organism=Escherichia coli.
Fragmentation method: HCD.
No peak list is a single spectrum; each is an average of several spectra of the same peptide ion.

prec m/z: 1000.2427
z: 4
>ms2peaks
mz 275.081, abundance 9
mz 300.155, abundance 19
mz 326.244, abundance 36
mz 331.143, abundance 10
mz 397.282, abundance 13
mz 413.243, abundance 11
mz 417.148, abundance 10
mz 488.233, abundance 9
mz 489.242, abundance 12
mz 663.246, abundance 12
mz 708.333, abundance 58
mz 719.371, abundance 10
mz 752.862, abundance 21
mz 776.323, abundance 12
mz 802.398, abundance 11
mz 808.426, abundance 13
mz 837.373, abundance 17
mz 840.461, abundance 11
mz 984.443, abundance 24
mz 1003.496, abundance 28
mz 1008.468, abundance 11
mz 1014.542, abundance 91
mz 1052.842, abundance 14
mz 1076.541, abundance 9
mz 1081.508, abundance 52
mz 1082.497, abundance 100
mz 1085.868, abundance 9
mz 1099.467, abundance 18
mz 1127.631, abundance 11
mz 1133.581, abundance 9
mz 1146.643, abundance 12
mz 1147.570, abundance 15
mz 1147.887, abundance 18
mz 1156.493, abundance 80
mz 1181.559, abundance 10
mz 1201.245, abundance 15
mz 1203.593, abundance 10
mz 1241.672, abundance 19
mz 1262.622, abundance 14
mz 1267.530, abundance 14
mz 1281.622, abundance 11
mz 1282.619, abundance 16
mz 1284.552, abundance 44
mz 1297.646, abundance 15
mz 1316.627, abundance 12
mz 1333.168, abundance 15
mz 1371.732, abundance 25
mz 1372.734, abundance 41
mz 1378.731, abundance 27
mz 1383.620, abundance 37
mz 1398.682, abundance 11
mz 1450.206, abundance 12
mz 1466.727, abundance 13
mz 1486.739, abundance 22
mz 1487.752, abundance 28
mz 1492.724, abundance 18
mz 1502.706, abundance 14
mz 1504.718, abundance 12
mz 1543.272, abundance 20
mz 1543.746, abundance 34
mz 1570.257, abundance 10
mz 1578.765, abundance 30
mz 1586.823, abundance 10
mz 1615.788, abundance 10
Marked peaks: y8 at 1014.542 | y9 +I at 1127.631 | y18++ at 1133.581 | y20++ +EE at 1262.622 | y26++ at 1543.746 | y31+++ at 1147.887 | y32+++ +C(cam) at 1201.245 | b3 +IIV at 326.244 | b4 +A at 397.282 | b28++ at 1492.724 | y27-H2O++ at 1570.257
Suggested sequence: IIVAC(cam)GGAVATSTMAAEEIKELC(cam)QN(deam)HN(deam)IPVELIQC(cam)R
Reliability: 30%
Runners-up: IIVAC(cam)GGAVATSTMAAEEIKELC(cam)Q(deam)N(deam)HNIPVELIQC(cam)R (30%); something else (40%)
Too few site-determining ions to place the modification firmly.